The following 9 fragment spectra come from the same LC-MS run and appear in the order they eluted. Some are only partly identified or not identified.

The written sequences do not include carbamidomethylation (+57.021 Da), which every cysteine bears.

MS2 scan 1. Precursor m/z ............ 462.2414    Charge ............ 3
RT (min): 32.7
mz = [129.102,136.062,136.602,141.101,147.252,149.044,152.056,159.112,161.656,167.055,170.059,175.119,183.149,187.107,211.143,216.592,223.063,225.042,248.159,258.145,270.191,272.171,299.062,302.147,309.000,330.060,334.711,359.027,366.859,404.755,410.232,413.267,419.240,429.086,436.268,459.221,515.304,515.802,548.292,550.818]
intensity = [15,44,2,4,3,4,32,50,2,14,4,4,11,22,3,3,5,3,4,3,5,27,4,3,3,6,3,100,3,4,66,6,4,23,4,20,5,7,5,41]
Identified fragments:
a2: 159.112
y1: 175.119
int(PL-CO): 183.149
b2: 187.107
int(PL): 211.143
b3: 258.145
y2: 272.171
y7-H3PO4(2+): 410.232
y7(2+): 459.221
y9-H3PO4(2+): 515.304
y10-H3PO4(2+): 550.818
Rank 1: SVAPLPPQRS[+79.9663]PR
Conf.: highly likely
Calculated mass: 1383.7024 Da
Intensity explained: 44%

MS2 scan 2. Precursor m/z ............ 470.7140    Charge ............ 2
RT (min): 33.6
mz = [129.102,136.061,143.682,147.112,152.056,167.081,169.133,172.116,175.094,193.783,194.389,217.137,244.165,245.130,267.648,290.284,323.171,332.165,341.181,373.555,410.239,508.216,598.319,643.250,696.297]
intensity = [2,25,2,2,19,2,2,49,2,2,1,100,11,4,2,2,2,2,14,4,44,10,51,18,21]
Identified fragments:
y1-H2O: 129.102
y1: 147.112
a2: 217.137
y2: 244.165
b2: 245.130
b3: 332.165
y4-H3PO4: 410.239
y4: 508.216
y6-H3PO4: 598.319
y6: 696.297
Rank 1: MISTPS[+79.9663]PK
Conf.: almost certain
Calculated mass: 939.4137 Da
Intensity explained: 63%

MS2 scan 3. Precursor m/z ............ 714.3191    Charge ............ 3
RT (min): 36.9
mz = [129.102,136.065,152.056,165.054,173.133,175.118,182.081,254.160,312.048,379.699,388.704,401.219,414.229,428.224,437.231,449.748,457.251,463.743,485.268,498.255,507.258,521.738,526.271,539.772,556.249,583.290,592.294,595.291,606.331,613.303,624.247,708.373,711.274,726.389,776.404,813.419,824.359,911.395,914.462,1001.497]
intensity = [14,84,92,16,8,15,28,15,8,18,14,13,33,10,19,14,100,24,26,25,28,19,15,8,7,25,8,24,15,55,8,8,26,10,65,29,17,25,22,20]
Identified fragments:
y1: 175.118
b2: 254.160
b8-H3PO4(2+): 388.704
b9-H3PO4(2+): 437.231
y4: 457.251
b10(2+): 521.738
y5-H3PO4: 526.271
b11-H2O(2+): 556.249
b6: 606.331
y6-H3PO4: 613.303
y5: 624.247
y6: 711.274
y7-H3PO4: 726.389
b8-H3PO4: 776.404
y8-H3PO4: 813.419
y7: 824.359
y8: 911.395
y9-H3PO4: 914.462
y10-H3PO4: 1001.497
Rank 1: RPPGPTTS[+79.9663]PASTSLSS[+79.9663]PGQR
Conf.: more likely than not
Other candidates: RPPGPTT[+79.9663]SPASTSLSS[+79.9663]PGQR, less likely
The fragments leave the site open.

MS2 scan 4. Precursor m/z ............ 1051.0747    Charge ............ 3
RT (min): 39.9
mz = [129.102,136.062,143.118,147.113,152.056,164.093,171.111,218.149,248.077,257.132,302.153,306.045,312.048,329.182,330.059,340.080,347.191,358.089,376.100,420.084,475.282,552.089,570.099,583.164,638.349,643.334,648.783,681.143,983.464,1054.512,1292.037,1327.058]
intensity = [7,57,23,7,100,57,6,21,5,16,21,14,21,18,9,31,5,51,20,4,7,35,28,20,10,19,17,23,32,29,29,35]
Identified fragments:
y1-H2O: 129.102
a2: 143.118
y1: 147.113
b2: 171.111
y2: 218.149
b3: 302.153
y3-H2O: 329.182
y3: 347.191
y4: 475.282
y5: 638.349
b7: 643.334
y11-H3PO4(2+): 648.783
y8: 983.464
b11: 1054.512
Rank 1: GLMAGGRPEGQYS[+79.9663]EDEDT[+79.9663]DTDEYKEAK
Conf.: about even
Other candidates: GLMAGGRPEGQY[+79.9663]SEDEDT[+79.9663]DTDEYKEAK, less likely; GLMAGGRPEGQY[+79.9663]S[+79.9663]EDEDTDTDEYKEAK, less likely
The fragments leave the site open.

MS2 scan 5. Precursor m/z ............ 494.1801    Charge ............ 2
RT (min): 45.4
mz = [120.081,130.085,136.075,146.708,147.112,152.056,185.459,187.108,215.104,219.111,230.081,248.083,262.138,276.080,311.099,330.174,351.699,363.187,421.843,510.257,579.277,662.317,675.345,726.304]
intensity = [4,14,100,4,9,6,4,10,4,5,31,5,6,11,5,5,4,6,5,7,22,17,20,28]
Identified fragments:
F immonium: 120.081
y1-NH3: 130.085
Y immonium: 136.075
y1: 147.112
y2: 262.138
y3: 363.187
y4: 510.257
y5-H3PO4: 579.277
y6-H3PO4: 726.304
Rank 1: YM[+15.9949]S[+79.9663]FTDK
Conf.: almost certain
Calculated mass: 986.3457 Da
Intensity explained: 59%

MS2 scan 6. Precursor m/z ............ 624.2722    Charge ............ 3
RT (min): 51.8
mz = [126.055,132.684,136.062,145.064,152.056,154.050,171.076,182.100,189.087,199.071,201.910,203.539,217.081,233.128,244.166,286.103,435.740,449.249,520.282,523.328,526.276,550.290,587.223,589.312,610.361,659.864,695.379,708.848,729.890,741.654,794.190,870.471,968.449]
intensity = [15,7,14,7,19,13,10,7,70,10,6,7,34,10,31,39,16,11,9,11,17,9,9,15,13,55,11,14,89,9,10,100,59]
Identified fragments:
a2: 189.087
b2-H2O: 199.071
b2: 217.081
y2: 244.166
b3-H3PO4: 286.103
y8-H3PO4(2+): 435.740
int(PTLH): 449.249
y5-H3PO4: 523.328
y6-H3PO4: 610.361
y12-H3PO4(2+): 659.864
y13-H3PO4(2+): 695.379
y12(2+): 708.848
y8-H3PO4: 870.471
y8: 968.449
Rank 1: SES[+79.9663]APTLHPYSPLS[+79.9663]PK
Conf.: about even
Other candidates: S[+79.9663]ESAPTLHPYSPLS[+79.9663]PK, less likely; SES[+79.9663]APTLHPYS[+79.9663]PLSPK, less likely
The fragments leave the site open.

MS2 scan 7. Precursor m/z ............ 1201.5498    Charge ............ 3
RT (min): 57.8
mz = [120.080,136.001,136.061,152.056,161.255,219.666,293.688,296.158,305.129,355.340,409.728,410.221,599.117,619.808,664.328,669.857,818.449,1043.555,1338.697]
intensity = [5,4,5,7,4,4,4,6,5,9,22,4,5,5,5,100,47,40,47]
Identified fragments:
F immonium: 120.080
int(PPT): 296.158
y8(2+): 409.728
b6: 664.328
y13(2+): 669.857
y8: 818.449
y10: 1043.555
y13: 1338.697
Rank 1: SSFQITSVTTDYEGPGS[+79.9663]PGASDPPTPQPPTGPPPR
Conf.: less likely
Other candidates: SSFQITSVTTDY[+79.9663]EGPGSPGASDPPTPQPPTGPPPR, less likely
The fragments leave the site open.

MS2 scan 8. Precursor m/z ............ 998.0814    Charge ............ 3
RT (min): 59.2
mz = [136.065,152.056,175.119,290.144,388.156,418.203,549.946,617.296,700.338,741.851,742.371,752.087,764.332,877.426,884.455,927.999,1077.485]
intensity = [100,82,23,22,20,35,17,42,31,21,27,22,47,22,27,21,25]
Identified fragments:
y1: 175.119
y2: 290.144
y3: 418.203
y5: 617.296
y6-CH4SO: 700.338
y6: 764.332
y8-CH4SO: 884.455
y9: 1077.485
Rank 1: QEPLGS[+79.9663]DSEGVNCLAYDEAIM[+15.9949]AQQDR
Conf.: less likely
Other candidates: QEPLGSDS[+79.9663]EGVNCLAYDEAIM[+15.9949]AQQDR, less likely; QEPLGSDSEGVNCLAY[+79.9663]DEAIM[+15.9949]AQQDR, less likely
The fragments leave the site open.

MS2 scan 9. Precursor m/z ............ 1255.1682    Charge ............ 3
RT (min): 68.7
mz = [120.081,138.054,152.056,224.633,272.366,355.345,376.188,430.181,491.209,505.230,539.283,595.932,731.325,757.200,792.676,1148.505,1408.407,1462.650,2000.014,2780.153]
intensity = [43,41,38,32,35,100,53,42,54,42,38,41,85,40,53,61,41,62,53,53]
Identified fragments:
F immonium: 120.081
b3: 376.188
b4: 505.230
y13(2+): 731.325
y20(2+): 1148.505
Rank 1: IFDEVMGCFSDS[+79.9663]PPQS[+79.9663]PTFPEAGHTSLYDEDK
Conf.: less likely
Other candidates: IFDEVMGCFS[+79.9663]DSPPQS[+79.9663]PTFPEAGHTSLYDEDK, less likely; IFDEVMGCFSDS[+79.9663]PPQSPT[+79.9663]FPEAGHTSLYDEDK, less likely
The fragments leave the site open.

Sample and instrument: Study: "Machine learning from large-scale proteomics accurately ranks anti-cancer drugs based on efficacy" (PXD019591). The sample derives from Homo sapiens. Urea lysis, trypsin digestion, Oasis HLB desalting, TiO2 phosphopeptide enrichment; LC-MS/MS on Dionex UltiMate 3000 with Q Exactive Plus, 60 min gradient, data-dependent HCD acquisition. Sample details: material: cancer cell line. Protease used: trypsin. Run on Q Exactive Plus.